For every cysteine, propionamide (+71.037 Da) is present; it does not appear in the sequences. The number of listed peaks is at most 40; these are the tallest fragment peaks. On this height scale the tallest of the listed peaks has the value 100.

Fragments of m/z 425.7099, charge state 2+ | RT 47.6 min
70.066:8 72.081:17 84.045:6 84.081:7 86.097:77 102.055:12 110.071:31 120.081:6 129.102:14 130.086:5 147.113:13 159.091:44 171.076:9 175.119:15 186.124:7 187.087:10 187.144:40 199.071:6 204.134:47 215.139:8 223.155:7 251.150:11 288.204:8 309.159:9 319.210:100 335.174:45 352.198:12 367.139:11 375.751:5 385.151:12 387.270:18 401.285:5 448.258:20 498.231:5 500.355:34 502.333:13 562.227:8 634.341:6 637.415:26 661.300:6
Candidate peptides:
#1 ESWLMGK: 0.99
Modifications: none
Chemical formula: C38H59N9O11S
Calculated monoisotopic mass: 849.4055 Da
Error: -0.3 ppm
Share of listed intensity explained: 45%
Backbone bonds with an ion: 5 of 6
Peaks accounted for:
- immonium E-H2O, 84.045
- immonium K-NH3, 84.081
- immonium L/I, 86.097
- a1, 102.055
- y1-H2O, 129.102
- y1-NH3, 130.086
- y1, 147.113
- immonium W, 159.091
- y2-H2O, 186.124
- b2-H2O, 199.071
- y2, 204.134
- y5-NH3(2+), 309.159
- y3, 335.174
- b3-H2O, 385.151
- y4, 448.258
- b4-H2O, 498.231
- y5, 634.341
Apparently also in the isolation window: M[+15.9949]REEVITLIR, 3+, precursor 425.91. Ions: y1 175.119, y2 288.204, y3 401.285, y4 502.333, b4 562.227, b5 661.300

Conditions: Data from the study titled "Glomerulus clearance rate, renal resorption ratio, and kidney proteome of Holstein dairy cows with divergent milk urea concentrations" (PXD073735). The analysed material came from Bos taurus. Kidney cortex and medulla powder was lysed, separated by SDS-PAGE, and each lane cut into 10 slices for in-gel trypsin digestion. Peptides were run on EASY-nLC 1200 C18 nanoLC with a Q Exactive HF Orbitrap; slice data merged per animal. The digesting enzyme was trypsin. The experiment used Q Exactive HF as its mass spectrometer.